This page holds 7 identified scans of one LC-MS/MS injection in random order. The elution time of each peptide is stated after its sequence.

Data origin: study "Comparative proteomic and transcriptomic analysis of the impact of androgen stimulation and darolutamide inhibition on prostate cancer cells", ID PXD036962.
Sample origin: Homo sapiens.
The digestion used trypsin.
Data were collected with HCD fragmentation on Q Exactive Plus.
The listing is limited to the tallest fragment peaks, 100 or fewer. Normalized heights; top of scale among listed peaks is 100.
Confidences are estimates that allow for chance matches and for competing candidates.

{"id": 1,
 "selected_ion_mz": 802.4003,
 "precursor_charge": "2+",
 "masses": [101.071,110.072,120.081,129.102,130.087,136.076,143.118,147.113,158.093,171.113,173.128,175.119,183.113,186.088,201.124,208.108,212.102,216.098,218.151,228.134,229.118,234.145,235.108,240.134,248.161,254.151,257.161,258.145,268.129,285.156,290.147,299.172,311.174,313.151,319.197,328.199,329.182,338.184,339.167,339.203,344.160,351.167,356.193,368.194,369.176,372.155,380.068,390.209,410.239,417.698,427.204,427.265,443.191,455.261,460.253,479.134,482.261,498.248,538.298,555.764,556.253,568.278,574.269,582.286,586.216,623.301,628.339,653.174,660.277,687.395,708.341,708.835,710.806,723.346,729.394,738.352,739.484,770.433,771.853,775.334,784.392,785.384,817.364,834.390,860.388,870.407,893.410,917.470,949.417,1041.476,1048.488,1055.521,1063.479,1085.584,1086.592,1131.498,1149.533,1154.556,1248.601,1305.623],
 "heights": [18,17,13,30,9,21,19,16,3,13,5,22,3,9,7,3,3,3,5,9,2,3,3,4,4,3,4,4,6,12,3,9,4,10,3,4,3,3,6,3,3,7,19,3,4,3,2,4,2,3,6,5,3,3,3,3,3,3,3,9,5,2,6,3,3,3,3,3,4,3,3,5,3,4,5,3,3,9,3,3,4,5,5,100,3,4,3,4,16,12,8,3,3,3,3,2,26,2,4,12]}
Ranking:
  AVQGVTVDPYFHDR, probability 0.99
Matched peaks:
| m/z | ion |
|---|---|
| 101.071 | immonium Q |
| 110.072 | immonium H |
| 120.081 | immonium F |
| 136.076 | immonium Y |
| 143.118 | a2 |
| 158.093 | y1-NH3 |
| 171.113 | b2 |
| 173.128 | VT-CO internal |
| 175.119 | y1 |
| 183.113 | VT-H2O internal |
| 186.088 | QG internal |
| 201.124 | VT internal |
| 228.134 | VQ internal |
| 240.134 | GVT-H2O internal |
| 258.145 | GVT internal |
| 285.156 | VQG internal |
| 290.147 | y2 |
| 299.172 | b3 |
| 328.199 | a4 |
| 338.184 | b4-H2O |
| 339.167 | b4-NH3 |
| 356.193 | b4 |
| 427.204 | y3 |
| 427.265 | a5 |
| 455.261 | b5 |
| 538.298 | b6-H2O |
| 574.269 | y4 |
| 660.277 | PYFHD internal |
| 708.341 | y12-H2O++ |
| 708.835 | y12-NH3++ |
| 817.364 | y6-NH3 |
| 834.390 | y6 |
| 949.417 | y7 |
| 1048.488 | y8 |
| 1149.533 | y9 |
| 1248.601 | y10 |
| 1305.623 | y11 |
RT: 52.0 min

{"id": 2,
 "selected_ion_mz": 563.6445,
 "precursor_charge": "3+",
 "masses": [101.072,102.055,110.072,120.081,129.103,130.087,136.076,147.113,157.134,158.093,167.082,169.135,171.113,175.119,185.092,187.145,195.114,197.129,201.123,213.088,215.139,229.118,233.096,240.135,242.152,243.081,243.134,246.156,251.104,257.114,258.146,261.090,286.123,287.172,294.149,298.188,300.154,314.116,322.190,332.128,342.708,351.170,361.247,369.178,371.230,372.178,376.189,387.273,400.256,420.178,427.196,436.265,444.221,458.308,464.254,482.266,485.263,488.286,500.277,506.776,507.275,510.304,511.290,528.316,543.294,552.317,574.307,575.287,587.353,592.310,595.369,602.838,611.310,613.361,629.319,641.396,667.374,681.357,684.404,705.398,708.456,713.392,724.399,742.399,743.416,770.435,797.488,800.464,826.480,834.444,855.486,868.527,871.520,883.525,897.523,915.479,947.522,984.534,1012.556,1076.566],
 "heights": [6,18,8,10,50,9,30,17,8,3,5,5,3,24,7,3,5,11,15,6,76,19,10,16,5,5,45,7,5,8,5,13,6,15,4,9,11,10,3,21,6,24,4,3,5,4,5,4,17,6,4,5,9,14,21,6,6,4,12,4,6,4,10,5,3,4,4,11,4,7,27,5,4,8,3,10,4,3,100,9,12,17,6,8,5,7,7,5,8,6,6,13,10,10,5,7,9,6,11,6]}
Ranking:
  LELEKELELQIGM(+15.99)K, probability 0.99
Matched peaks:
| m/z | ion |
|---|---|
| 101.072 | immonium Q |
| 102.055 | immonium E |
| 129.103 | y1-H2O |
| 130.087 | y1-NH3 |
| 147.113 | y1 |
| 215.139 | a2 |
| 243.134 | b2 |
| 287.172 | y3-CH4SO |
| 294.149 | y2 |
| 351.170 | y3 |
| 371.230 | LEK internal |
| 372.178 | ELE internal |
| 400.256 | y4-CH4SO |
| 464.254 | y4 |
| 485.263 | b4 |
| 528.316 | y5-CH4SO |
| 575.287 | y5-NH3 |
| 592.310 | y5 |
| 602.838 | y10++ |
| 613.361 | b5 |
| 641.396 | y6-CH4SO |
| 705.398 | y6 |
| 724.399 | b6-H2O |
| 742.399 | b6 |
| 834.444 | y7 |
| 855.486 | b7 |
| 883.525 | y8-CH4SO |
| 947.522 | y8 |
| 984.534 | b8 |
| 1076.566 | y9 |
RT: 70.4 min

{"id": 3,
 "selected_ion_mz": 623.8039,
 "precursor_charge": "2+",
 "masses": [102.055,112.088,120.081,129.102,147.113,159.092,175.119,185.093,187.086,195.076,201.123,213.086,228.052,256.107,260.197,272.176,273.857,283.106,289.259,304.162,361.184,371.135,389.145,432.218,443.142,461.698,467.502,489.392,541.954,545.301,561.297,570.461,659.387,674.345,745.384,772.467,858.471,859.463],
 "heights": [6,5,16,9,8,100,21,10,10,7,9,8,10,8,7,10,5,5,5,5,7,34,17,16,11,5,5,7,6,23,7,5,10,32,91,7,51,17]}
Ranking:
  DSWLAELAGER, probability 0.90
Matched peaks:
| m/z | ion |
|---|---|
| 102.055 | immonium E |
| 112.088 | immonium R-NH3 |
| 159.092 | immonium W |
| 175.119 | y1 |
| 304.162 | y2 |
| 361.184 | y3 |
| 371.135 | b3-H2O |
| 389.145 | b3 |
| 432.218 | y4 |
| 545.301 | y5 |
| 674.345 | y6 |
| 745.384 | y7 |
| 858.471 | y8 |
RT: 84.8 min

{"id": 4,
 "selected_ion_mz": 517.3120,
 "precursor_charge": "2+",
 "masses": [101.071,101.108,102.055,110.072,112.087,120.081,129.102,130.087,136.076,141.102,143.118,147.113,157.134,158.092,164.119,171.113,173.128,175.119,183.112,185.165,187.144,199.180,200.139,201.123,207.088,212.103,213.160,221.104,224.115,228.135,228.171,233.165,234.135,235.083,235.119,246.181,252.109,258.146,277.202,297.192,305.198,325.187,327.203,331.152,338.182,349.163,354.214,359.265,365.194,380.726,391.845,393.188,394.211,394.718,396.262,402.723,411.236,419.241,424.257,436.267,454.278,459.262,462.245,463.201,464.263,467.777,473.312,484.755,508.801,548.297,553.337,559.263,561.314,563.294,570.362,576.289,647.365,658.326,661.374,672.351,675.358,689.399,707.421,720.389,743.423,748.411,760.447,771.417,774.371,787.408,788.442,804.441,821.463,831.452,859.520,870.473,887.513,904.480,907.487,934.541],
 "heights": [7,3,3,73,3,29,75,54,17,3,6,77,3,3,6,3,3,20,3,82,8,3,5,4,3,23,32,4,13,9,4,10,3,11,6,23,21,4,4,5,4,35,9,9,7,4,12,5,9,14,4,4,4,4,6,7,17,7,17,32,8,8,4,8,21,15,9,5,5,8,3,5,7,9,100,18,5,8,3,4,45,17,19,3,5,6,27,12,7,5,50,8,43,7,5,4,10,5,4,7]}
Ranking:
  VLNHPNIVK, probability 0.99
Matched peaks:
| m/z | ion |
|---|---|
| 101.108 | immonium K |
| 110.072 | immonium H |
| 129.102 | y1-H2O |
| 130.087 | y1-NH3 |
| 147.113 | y1 |
| 185.165 | a2 |
| 200.139 | LN-CO internal |
| 212.103 | PN internal |
| 213.160 | b2 |
| 224.115 | NH-CO internal |
| 228.135 | LN internal |
| 228.171 | y2-H2O |
| 235.119 | HP internal |
| 246.181 | y2 |
| 252.109 | NH internal |
| 325.187 | PNI internal |
| 327.203 | b3 |
| 338.182 | b6++ |
| 349.163 | NHP internal |
| 354.214 | y6++ |
| 359.265 | y3 |
| 365.194 | LNH internal |
| 402.723 | y7-NH3++ |
| 411.236 | y7++ |
| 424.257 | PNIV internal |
| 436.267 | a4 |
| 459.262 | y8-NH3++ |
| 462.245 | LNHP internal |
| 464.263 | b4 |
| 467.777 | y8++ |
| 473.312 | y4 |
| 508.801 | parent-NH3++ |
| 553.337 | y5-NH3 |
| 561.314 | b5 |
| 570.362 | y5 |
| 647.365 | a6 |
| 658.326 | b6-NH3 |
| 675.358 | b6 |
| 707.421 | y6 |
| 760.447 | a7 |
| 771.417 | b7-NH3 |
| 788.442 | b7 |
| 804.441 | y7-NH3 |
| 821.463 | y7 |
| 859.520 | a8 |
| 887.513 | b8 |
| 934.541 | y8 |
RT: 31.8 min

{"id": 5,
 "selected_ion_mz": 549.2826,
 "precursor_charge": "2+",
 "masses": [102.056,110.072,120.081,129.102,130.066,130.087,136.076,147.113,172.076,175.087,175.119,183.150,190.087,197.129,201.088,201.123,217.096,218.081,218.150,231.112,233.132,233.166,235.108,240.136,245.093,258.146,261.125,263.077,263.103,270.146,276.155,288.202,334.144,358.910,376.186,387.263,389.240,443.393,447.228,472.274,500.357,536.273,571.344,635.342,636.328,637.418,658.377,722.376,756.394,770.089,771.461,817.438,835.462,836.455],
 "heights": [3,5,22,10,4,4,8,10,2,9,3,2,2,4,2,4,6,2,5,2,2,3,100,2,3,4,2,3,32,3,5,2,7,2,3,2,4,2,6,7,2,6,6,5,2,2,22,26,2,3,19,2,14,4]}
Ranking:
  DFLSVM(+15.99)LEK, probability 0.99
Matched peaks:
| m/z | ion |
|---|---|
| 102.056 | immonium E |
| 120.081 | immonium F |
| 129.102 | y1-H2O |
| 130.087 | y1-NH3 |
| 147.113 | y1 |
| 201.123 | LS internal |
| 233.132 | M(+15.99)L-CO internal |
| 235.108 | a2 |
| 245.093 | b2-H2O |
| 258.146 | y2-H2O |
| 261.125 | M(+15.99)L internal |
| 263.103 | b2 |
| 276.155 | y2 |
| 334.144 | SVM(+15.99) internal |
| 376.186 | b3 |
| 389.240 | y3 |
| 447.228 | LSVM(+15.99) internal |
| 472.274 | y4-CH4SO |
| 536.273 | y4 |
| 571.344 | y5-CH4SO |
| 635.342 | y5 |
| 658.377 | y6-CH4SO |
| 722.376 | y6 |
| 771.461 | y7-CH4SO |
| 835.462 | y7 |
RT: 68.8 min

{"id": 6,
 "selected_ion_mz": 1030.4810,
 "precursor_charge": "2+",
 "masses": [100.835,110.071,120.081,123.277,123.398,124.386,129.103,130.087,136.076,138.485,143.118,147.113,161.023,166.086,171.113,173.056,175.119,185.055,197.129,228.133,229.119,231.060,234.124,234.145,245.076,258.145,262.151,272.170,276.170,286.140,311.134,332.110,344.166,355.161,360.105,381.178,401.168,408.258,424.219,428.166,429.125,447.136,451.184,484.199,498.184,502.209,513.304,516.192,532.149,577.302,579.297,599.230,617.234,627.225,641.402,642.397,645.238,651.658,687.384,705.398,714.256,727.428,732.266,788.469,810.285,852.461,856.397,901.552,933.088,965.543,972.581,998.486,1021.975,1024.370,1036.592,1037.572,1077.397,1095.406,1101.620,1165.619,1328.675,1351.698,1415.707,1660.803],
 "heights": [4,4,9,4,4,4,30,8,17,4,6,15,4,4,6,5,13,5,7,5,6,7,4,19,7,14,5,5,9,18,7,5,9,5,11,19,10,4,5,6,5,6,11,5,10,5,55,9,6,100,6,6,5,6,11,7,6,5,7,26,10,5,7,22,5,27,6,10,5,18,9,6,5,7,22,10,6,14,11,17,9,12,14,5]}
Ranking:
  DGIDDESYEAIFKPVM(+15.99)SK, probability 0.99
Matched peaks:
| m/z | ion |
|---|---|
| 120.081 | immonium F |
| 129.103 | y1-H2O |
| 130.087 | y1-NH3 |
| 136.076 | immonium Y |
| 143.118 | GI-CO internal |
| 147.113 | y1 |
| 171.113 | GI internal |
| 173.056 | b2 |
| 197.129 | PV internal |
| 229.119 | ID internal |
| 231.060 | DD internal |
| 234.145 | y2 |
| 245.076 | DE internal |
| 258.145 | a3 |
| 276.170 | FK internal |
| 286.140 | b3 |
| 332.110 | DES internal |
| 360.105 | DDE internal |
| 381.178 | y3 |
| 401.168 | b4 |
| 447.136 | DDES internal |
| 451.184 | SYEA internal |
| 498.184 | b5-H2O |
| 513.304 | y5-CH4SO |
| 516.192 | b5 |
| 577.302 | y5 |
| 627.225 | b6-H2O |
| 645.238 | b6 |
| 687.384 | y6-H2O |
| 705.398 | y6 |
| 714.256 | b7-H2O |
| 732.266 | b7 |
| 788.469 | y7-CH4SO |
| 852.461 | y7 |
| 901.552 | y8-CH4SO |
| 965.543 | y8 |
| 972.581 | y9-CH4SO |
| 1021.975 | parent-NH3++ |
| 1024.370 | b9 |
| 1036.592 | y9 |
| 1077.397 | b10-H2O |
| 1095.406 | b10 |
| 1101.620 | y10-CH4SO |
| 1165.619 | y10 |
| 1328.675 | y11 |
| 1415.707 | y12 |
RT: 69.7 min

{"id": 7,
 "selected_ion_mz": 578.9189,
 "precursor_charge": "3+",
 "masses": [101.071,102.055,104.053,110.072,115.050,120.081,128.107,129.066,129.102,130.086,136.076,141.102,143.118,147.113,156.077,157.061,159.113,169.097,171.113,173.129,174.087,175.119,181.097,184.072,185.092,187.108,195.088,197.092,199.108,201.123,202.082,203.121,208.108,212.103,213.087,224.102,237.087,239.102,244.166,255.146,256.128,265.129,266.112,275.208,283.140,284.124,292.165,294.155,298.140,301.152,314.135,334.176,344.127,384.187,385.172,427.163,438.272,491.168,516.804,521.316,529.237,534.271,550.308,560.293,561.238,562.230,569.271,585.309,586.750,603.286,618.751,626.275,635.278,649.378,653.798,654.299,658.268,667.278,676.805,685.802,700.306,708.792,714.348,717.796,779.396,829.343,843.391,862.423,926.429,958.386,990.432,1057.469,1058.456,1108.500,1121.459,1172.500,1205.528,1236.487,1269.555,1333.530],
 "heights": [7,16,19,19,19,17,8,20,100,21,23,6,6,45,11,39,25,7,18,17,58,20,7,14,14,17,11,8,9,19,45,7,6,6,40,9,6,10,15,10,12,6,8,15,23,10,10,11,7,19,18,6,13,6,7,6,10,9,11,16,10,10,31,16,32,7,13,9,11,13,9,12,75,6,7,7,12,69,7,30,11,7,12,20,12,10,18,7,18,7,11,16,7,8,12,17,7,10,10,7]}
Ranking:
  NSVTPDMM(+15.99)EEM(+15.99)YKK, probability 0.90
  NSVTPDM(+15.99)MEEM(+15.99)YKK, probability 0.05
Matched peaks under the best match:
| m/z | ion |
|---|---|
| 102.055 | immonium E |
| 104.053 | immonium M |
| 129.102 | y1-H2O |
| 130.086 | y1-NH3 |
| 136.076 | immonium Y |
| 147.113 | y1 |
| 174.087 | a2 |
| 184.072 | b2-H2O |
| 202.082 | b2 |
| 275.208 | y2 |
| 283.140 | b3-H2O |
| 284.124 | b3-NH3 |
| 301.152 | b3 |
| 314.135 | TPD internal |
| 344.127 | PDM internal |
| 384.187 | b4-H2O |
| 385.172 | b4-NH3 |
| 438.272 | y3 |
| 529.237 | y8-CH4SO++ |
| 561.238 | y8++ |
| 585.309 | y4 |
| 586.750 | y9-CH4SO++ |
| 618.751 | y9++ |
| 635.278 | y10-CH4SO++ |
| 658.268 | y10-H2O++ |
| 667.278 | y10++ |
| 685.802 | y11-CH4SO++ |
| 708.792 | y11-H2O++ |
| 714.348 | y5 |
| 717.796 | y11++ |
| 779.396 | y6-CH4SO |
| 843.391 | y6 |
| 926.429 | y7-CH4SO |
| 990.432 | y7 |
| 1057.469 | y8-CH4SO |
| 1121.459 | y8 |
| 1172.500 | y9-CH4SO |
| 1236.487 | y9 |
| 1269.555 | y10-CH4SO |
RT: 32.8 min